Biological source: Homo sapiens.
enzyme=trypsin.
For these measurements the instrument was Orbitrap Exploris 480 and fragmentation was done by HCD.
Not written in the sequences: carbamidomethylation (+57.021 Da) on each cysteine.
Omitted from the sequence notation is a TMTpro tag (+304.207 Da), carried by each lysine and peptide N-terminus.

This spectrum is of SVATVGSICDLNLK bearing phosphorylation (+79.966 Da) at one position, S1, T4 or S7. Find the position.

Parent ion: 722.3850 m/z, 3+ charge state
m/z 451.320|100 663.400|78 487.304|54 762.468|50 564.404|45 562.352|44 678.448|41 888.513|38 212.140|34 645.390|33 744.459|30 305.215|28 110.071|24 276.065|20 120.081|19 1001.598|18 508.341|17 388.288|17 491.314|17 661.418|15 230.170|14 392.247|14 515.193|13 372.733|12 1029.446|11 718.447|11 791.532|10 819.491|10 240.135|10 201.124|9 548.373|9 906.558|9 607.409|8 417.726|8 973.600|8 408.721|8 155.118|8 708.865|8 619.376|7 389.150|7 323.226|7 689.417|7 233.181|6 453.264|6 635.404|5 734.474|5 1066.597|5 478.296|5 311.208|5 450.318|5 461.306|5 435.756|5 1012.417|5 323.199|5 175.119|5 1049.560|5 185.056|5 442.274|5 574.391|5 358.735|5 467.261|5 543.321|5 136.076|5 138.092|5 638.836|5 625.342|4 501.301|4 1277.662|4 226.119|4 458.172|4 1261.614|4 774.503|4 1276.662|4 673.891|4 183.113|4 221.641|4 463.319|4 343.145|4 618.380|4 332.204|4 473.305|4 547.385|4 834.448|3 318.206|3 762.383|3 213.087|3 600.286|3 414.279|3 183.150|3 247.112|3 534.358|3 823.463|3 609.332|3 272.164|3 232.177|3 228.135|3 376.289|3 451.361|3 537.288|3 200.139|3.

It is on S7, making the peptide SVATVGS[Phospho]ICDLNLK. Ion(s) b4+ at 663.400, b5+ at 762.468 and b6+ at 819.491: match for S7, no match for T4. What is seen for b3+ at 562.352, b4+ at 663.400 and b5+ at 762.468 fits S7 and does not fit S1.

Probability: 0.90
Annotated peaks: {"451.320": "y1+", "663.400": "b4+", "762.468": "b5+", "564.404": "y2+", "562.352": "b3+", "678.448": "y3+", "888.513": "b7-H3PO4+", "645.390": "b4-H2O+", "744.459": "b5-H2O+", "305.215": "whole tag", "276.065": "internal CD", "1001.598": "b8-H3PO4+", "491.314": "b2+", "661.418": "y3-NH3+", "392.247": "b1+", "791.532": "y4+", "819.491": "b6+", "201.124": "internal TV", "906.558": "y5+", "389.150": "internal ICD", "635.404": "a4+", "734.474": "a5+", "1066.597": "y6+", "1049.560": "y6-NH3+", "1277.662": "b10-H3PO4+ isotope", "774.503": "y4-NH3+", "1276.662": "b10-H3PO4+", "183.113": "internal TV-H2O", "463.319": "a2+", "473.305": "b2-H2O+", "534.358": "a3+", "228.135": "internal LN", "200.139": "internal LN-CO"}